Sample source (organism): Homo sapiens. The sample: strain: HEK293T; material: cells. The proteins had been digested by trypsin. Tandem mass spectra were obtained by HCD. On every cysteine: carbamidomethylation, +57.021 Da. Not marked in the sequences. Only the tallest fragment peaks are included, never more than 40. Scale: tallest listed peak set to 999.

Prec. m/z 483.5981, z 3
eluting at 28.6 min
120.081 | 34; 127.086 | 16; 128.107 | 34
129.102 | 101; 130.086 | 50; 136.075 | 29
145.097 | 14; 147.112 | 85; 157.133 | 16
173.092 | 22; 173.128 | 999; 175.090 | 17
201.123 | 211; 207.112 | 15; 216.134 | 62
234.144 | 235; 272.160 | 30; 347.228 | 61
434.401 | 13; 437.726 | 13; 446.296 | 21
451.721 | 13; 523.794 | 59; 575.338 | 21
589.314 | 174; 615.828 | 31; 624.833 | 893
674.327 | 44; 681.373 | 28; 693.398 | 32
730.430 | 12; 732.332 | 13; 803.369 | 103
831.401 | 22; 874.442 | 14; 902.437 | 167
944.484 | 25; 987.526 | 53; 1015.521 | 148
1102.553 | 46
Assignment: SLAMSRLDEVISK
Certainty: very high, 99%
Mods: none
Formula: C61H109N17O21S
From protein: Death domain-associated protein 6 (DAXX, Q9UER7)
Location: 366-378
Species: Homo sapiens
Residues the ladder does not order: S5-D8
Peak assignments:
120.081 | 34 "?"; 127.086 | 16 "?"; 128.107 | 34 "?"
129.102 | 101 "y1-H2O"; 130.086 | 50 "y1-NH3"; 136.075 | 29 "?"
145.097 | 14 "?"; 147.112 | 85 "y1"; 157.133 | 16 "?"
173.092 | 22 "?"; 173.128 | 999 "a2"; 175.090 | 17 "?"
201.123 | 211 "b2"; 207.112 | 15 "?"; 216.134 | 62 "y2-H2O"
234.144 | 235 "y2"; 272.160 | 30 "b3"; 347.228 | 61 "y3"
434.401 | 13 "?"; 437.726 | 13 "b8++"; 446.296 | 21 "y4"
451.721 | 13 "?"; 523.794 | 59 "y9++"; 575.338 | 21 "y5"
589.314 | 174 "y10++"; 615.828 | 31 "y11-H2O++"; 624.833 | 893 "y11++"
674.327 | 44 "?"; 681.373 | 28 "y12++"; 693.398 | 32 "?"
730.430 | 12 "?"; 732.332 | 13 "?"; 803.369 | 103 "?"
831.401 | 22 "?"; 874.442 | 14 "b8"; 902.437 | 167 "?"
944.484 | 25 "?"; 987.526 | 53 "?"; 1015.521 | 148 "?"
1102.553 | 46 "b10"